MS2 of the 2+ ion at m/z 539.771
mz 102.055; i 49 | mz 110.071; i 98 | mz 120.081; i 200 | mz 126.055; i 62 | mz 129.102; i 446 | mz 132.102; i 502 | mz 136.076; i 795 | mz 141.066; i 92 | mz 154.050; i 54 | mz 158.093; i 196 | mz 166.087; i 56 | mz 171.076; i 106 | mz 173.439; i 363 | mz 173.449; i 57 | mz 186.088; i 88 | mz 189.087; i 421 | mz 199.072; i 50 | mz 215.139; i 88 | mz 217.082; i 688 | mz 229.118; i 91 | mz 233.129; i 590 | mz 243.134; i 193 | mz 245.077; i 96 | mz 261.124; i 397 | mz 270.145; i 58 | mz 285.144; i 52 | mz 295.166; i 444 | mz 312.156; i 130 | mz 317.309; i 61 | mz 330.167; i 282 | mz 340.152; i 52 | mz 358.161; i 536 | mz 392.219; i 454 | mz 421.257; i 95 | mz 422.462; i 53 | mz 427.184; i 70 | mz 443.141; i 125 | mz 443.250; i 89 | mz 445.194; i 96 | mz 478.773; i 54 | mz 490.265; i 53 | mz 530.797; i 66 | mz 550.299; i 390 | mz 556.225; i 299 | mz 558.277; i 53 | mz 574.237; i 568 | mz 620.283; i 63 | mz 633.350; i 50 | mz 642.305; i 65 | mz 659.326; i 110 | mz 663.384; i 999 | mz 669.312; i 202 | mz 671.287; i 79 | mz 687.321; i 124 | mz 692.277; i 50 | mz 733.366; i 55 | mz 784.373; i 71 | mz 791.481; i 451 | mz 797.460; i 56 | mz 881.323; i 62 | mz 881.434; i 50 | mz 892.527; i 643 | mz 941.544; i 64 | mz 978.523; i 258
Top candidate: SEIEDLPYL
Conf.: 99%
Mods: none; Elemental formula: C49H75N9O18; Intensity explained: 43%; Bonds covered: 6 of 8; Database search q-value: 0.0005; From protein: Male-specific lethal 1 homolog (MSL1, Q68DK7); Protein positions: 418-426; Species: Homo sapiens; Neutral mass: 1077.527 Da
Fragment matches: E immonium at 102.06 | y1 at 132.10 | Y immonium at 136.08 | a2 at 189.09 | b2-H2O at 199.07 | b2 at 217.08 | y2 at 295.17 | b3-H2O at 312.16 | b3 at 330.17 | int(IED-H2O) at 340.15 | int(IED) at 358.16 | y3 at 392.22 | b5-H2O at 556.23 | b5 at 574.24 | a6 at 659.33 | b6-H2O at 669.31 | b6 at 687.32 | b7 at 784.37
Probably co-isolated: NATKLERVF/2 at m/z 539.31, with y1 at 166.09 | b2 at 186.09 | y3 at 421.26 | y4 at 550.30 | y5 at 663.38 | y6 at 791.48 | y7 at 892.53

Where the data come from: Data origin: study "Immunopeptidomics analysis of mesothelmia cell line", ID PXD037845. In terms of species, the sample is from Homo sapiens. The peptides under study were measured in the absence of a protease digestion step. Note that the instrument was Orbitrap Fusion.